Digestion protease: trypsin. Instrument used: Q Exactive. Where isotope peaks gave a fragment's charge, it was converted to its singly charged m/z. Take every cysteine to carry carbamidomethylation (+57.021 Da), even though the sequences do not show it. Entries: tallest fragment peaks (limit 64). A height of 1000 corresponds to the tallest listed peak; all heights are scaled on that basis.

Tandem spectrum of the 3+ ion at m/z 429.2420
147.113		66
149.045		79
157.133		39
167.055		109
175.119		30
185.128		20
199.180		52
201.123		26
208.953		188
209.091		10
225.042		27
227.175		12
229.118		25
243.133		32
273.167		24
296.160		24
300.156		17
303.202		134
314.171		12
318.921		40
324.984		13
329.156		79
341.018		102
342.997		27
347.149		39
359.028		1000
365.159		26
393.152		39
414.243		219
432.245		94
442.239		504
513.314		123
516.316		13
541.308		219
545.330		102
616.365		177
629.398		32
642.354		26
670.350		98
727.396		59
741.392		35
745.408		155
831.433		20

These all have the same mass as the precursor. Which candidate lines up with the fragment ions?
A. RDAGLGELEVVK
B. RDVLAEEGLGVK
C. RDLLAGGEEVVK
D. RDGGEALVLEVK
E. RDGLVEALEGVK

Select E (RDGLVEALEGVK). The counts of b and y ions that match are 1 for A, 2 for B, 1 for C, 2 for D and 12 for E.

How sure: 0.99
Fragment matches: 147.113 y1; 303.202 y3; 432.245 y4; 545.330 y5; 273.167 y5²⁺; 616.365 y6; 745.408 y7; 329.156 b3; 442.239 b4; 541.308 b5; 670.350 b6; 741.392 b7; 727.396 y7-H2O; 414.243 a4; 513.314 a5; 642.354 a6; 157.133 int(AL-CO); 185.128 int(AL); 201.123 int(VE-CO); 229.118 int(VE); 243.133 int(LE); 296.160 int(EAL-H2O); 300.156 int(VEA); 314.171 int(EAL)